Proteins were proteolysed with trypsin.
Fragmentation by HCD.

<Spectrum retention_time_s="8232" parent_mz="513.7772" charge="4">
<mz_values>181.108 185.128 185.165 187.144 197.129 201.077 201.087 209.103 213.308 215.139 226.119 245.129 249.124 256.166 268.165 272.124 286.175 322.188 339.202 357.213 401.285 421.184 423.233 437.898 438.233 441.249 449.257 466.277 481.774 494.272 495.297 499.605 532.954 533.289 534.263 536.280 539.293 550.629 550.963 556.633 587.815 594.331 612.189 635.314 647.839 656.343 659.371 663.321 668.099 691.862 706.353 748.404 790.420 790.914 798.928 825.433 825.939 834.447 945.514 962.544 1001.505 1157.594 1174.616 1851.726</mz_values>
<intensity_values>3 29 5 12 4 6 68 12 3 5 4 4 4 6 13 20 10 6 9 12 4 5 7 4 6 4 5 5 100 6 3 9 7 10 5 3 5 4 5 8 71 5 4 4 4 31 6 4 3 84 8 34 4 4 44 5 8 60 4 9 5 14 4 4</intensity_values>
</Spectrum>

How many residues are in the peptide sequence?
It has 18 residues.

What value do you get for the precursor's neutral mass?
M = (m/z − 1.00728) × 4 = 2051.080 Da.

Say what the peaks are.
181.11 is internal AH-CO | 185.13 is internal AL | 187.14 is internal TI-CO | 197.13 is internal TI-H2O | 201.09 is b2 | 209.10 is internal AH | 215.14 is internal TI | 256.17 is internal ALA | 268.17 is internal LAT-H2O | 272.12 is b3 | 286.18 is internal LAT | 322.19 is internal IAH | 357.21 is internal ALAT | 401.29 is y3 | 421.18 is internal AHPD | 423.23 is internal TIAH | 437.90 is y10+++ | 438.23 is b5-H2O | 481.77 is y7++ | 532.95 is y13+++ | 533.29 is y13+++ isotope | 539.29 is y8++ | 556.63 is y14+++ | 587.82 is y9++ | 594.33 is y15+++ | 656.34 is y10++ | 659.37 is y5 | 691.86 is y11++ | 748.40 is y12++ | 790.42 is y13-NH3++ | 798.93 is y13++ | 825.43 is y14-H2O++ | 825.94 is y14-NH3++ | 834.45 is y14++ | 945.51 is y7-NH3 | 962.54 is y7 | 1157.59 is y9-NH3 | 1174.62 is y9

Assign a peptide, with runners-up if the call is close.
#1 AEALATIAHPDFREEILR (prob. 99%)